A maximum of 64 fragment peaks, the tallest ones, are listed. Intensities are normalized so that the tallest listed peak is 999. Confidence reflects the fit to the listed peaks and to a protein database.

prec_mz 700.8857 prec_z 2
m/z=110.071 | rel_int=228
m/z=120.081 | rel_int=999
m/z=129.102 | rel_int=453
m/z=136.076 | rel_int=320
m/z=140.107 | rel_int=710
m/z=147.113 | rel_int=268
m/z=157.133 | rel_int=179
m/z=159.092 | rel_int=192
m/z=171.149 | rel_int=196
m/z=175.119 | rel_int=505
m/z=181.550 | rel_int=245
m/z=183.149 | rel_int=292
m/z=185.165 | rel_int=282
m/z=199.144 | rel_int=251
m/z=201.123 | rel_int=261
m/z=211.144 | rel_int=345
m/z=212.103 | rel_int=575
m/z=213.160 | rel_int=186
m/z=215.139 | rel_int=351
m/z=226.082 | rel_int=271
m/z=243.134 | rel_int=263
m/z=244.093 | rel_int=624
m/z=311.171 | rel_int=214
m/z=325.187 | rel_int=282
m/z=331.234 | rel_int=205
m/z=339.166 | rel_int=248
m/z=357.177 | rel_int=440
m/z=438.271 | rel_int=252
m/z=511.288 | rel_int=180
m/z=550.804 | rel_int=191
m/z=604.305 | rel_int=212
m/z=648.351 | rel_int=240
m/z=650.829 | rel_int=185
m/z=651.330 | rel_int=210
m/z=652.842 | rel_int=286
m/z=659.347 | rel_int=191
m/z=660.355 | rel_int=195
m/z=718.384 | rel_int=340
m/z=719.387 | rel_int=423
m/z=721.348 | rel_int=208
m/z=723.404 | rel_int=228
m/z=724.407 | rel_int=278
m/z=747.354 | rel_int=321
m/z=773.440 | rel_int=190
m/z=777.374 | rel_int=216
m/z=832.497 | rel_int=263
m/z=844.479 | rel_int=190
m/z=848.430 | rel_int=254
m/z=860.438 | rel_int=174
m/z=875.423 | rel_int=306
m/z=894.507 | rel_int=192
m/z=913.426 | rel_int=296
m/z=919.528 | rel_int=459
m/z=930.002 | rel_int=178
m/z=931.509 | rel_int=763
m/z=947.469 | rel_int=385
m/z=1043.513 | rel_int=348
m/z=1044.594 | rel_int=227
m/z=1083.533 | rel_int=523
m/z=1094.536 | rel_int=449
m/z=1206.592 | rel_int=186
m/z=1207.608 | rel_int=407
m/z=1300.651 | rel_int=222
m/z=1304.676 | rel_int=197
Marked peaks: 147.113 = y1, 331.234 = y2, 660.355 = y5, 773.440 = y6, 844.479 = y7, 931.509 = y8, 1044.594 = y9, 244.093 = b2, 357.177 = b3, 129.102 = y1-H2O, 226.082 = b2-H2O, 339.166 = b3-H2O, 723.404 = b7-H2O
Hits:
1. ENLISALEEAK[+56.0262]K | 0.90
Mods: propionylation on K11
Elemental formula: C61H105N15O22
Precursor mass error: +0.7 ppm
Explained intensity: 22%
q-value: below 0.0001
Organism: Homo sapiens

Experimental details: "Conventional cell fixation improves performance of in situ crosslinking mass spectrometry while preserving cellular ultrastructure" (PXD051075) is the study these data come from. The study covers Escherichia coli and Homo sapiens. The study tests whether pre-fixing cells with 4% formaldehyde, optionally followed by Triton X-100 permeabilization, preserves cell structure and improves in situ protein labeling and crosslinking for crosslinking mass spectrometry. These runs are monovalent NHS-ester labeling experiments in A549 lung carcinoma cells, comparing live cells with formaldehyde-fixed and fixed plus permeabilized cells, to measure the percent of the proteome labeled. Sample details: strain: A549; material: cells; treatment: no fixation; dose: 1 mM labeling reagent; time: 30 min labeling; medium: Ham's F-12K with 10% FBS. The enzyme used for digestion was trypsin. Measured on Orbitrap Eclipse (HCD).